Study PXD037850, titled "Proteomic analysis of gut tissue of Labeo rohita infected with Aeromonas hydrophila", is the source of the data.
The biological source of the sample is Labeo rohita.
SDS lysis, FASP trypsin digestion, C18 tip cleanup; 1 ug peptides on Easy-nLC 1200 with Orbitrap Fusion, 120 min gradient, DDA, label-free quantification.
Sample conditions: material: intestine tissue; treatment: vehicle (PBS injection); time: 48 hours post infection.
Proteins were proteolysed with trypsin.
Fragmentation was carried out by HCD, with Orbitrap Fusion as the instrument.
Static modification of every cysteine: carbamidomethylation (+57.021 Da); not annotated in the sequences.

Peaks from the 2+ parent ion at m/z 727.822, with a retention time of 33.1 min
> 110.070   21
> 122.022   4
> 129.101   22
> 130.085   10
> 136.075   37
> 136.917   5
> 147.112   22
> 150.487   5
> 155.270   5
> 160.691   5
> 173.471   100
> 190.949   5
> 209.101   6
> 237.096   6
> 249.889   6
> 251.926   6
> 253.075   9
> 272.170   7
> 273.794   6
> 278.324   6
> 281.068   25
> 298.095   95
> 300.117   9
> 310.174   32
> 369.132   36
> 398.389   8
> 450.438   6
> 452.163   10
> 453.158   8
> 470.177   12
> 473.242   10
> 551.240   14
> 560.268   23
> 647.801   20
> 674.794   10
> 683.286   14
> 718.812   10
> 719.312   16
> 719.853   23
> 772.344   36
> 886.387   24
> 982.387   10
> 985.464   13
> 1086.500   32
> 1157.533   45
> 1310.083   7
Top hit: CHATVNPDSYYK
P(correct): 99%
Competing matches: none found
Intensity explained: 69%
Backbone bonds with an ion: 10 of 11
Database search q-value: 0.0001
Precursor neutral mass: 1453.629 Da
Order taken from the database: P7-D8
Identified fragments: y(1) (147.112) | y(2) (310.174) | y(3) (473.242) | y(4) (560.268) | y(6) (772.344) | y(7) (886.387) | y(8) (985.464) | y(9) (1086.500) | y(10) (1157.533) | y(11) 2+ (647.801) | b(2) (298.095) | b(3) (369.132) | b(4) (470.177) | b(6) (683.286) | b(9) (982.387) | y(1)-H2O (129.101) | y(1)-NH3 (130.085) | b(4)-H2O (452.163) | b(5)-H2O (551.240) | precursor-H2O 2+ (718.812) | precursor-NH3 2+ (719.312) | int HA (209.101) | int PDS (300.117) | H immonium (110.070) | Y immonium (136.075)